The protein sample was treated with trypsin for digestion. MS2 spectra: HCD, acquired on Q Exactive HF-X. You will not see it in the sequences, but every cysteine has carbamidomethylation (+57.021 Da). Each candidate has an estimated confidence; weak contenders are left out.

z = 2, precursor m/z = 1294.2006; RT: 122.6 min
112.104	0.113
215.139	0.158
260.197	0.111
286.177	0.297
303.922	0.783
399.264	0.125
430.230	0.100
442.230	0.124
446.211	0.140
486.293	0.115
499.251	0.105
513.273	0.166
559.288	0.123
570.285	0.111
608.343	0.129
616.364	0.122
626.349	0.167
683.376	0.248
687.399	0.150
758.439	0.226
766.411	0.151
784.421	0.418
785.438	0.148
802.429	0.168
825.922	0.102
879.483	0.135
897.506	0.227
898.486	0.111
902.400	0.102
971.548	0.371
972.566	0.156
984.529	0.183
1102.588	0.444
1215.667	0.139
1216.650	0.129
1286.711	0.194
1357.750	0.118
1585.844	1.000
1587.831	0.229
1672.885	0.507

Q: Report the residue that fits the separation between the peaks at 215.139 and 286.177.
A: Delta = 71.038; match: alanine (A) (residue mass 71.037).

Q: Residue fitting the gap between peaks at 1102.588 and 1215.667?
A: Delta = 113.079; match: leucine or isoleucine (L/I) (residue mass 113.084).

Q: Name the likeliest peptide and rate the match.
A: TIALSSAGTLSPMAAIMGGVAAQEVLK
ID confidence: confident

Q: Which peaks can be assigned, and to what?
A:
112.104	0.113 none
215.139	0.158 b2+
260.197	0.111 y2+
286.177	0.297 b3+
303.922	0.783 none
399.264	0.125 b4+
430.230	0.100 none
442.230	0.124 none
446.211	0.140 none
486.293	0.115 b5+
499.251	0.105 none
513.273	0.166 none
559.288	0.123 none
570.285	0.111 none
608.343	0.129 none
616.364	0.122 y5+
626.349	0.167 b7-H2O+
683.376	0.248 b8-H2O+
687.399	0.150 y6+
758.439	0.226 y7+
766.411	0.151 none
784.421	0.418 b9-H2O+
785.438	0.148 none
802.429	0.168 b9+
825.922	0.102 none
879.483	0.135 none
897.506	0.227 b10-H2O+
898.486	0.111 none
902.400	0.102 none
971.548	0.371 y10+
972.566	0.156 none
984.529	0.183 b11-H2O+
1102.588	0.444 y11+
1215.667	0.139 y12+
1216.650	0.129 none
1286.711	0.194 y13+
1357.750	0.118 y14+
1585.844	1.000 y16+
1587.831	0.229 none
1672.885	0.507 y17+

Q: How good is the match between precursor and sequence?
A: Referenced to the computed m/z of 1294.1953, the error is +4.1 ppm.

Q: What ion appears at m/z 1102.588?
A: That peak, m/z 1102.588, is y11+: the last 11 residues (MGGVAAQEVLK), charge 1+.

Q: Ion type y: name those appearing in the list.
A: y2, y5, y6, y7, y10, y11, y12, y13, y14, y16 and y17.